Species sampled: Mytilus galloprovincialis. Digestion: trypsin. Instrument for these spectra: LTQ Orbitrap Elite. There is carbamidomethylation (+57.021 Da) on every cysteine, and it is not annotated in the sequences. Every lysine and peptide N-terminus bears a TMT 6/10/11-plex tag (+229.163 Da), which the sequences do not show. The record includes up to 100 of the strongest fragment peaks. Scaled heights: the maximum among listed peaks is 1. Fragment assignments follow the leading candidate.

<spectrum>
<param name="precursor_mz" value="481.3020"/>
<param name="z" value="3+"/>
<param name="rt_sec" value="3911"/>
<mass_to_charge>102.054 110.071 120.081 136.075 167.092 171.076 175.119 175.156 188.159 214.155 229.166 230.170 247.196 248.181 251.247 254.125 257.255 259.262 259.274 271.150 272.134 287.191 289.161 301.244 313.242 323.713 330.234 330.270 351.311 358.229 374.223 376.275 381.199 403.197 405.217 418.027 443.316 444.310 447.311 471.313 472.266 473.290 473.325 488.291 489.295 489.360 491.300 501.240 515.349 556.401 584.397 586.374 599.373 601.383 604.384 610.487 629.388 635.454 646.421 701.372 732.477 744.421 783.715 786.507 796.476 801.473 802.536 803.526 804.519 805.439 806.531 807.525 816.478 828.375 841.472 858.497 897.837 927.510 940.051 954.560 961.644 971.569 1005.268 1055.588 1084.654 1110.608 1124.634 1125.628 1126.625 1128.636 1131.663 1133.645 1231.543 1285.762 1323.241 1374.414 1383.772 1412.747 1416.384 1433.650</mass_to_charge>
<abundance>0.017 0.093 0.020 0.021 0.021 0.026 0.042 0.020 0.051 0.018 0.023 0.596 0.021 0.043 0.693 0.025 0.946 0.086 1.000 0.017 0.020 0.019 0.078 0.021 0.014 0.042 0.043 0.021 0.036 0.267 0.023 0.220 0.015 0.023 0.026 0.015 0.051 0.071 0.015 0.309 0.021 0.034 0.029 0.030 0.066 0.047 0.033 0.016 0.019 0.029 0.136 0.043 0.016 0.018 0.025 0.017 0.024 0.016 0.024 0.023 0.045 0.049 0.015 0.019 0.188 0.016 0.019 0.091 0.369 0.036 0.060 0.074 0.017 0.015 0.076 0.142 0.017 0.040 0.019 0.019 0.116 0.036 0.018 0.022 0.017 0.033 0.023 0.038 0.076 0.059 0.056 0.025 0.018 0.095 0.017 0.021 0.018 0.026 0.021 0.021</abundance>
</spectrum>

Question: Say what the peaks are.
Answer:
230.170,cleaved tag
471.313,b2
358.229,b1
376.275,y1
796.476,b5
858.497,y5
584.397,b3
841.472,y5-17
443.316,a2
744.421,y4-17
330.234,a1
323.713,y3(2+)
556.401,a3
629.388,y3-17
646.421,y3
515.349,y2-17
954.560,y6-17

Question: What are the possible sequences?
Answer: QIIPDNRK 0.95

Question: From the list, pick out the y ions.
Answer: y1, y3 and y5.

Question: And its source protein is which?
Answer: Hemicentin (MGAL_10B049538, A0A8B6E448), residues 69 to 76.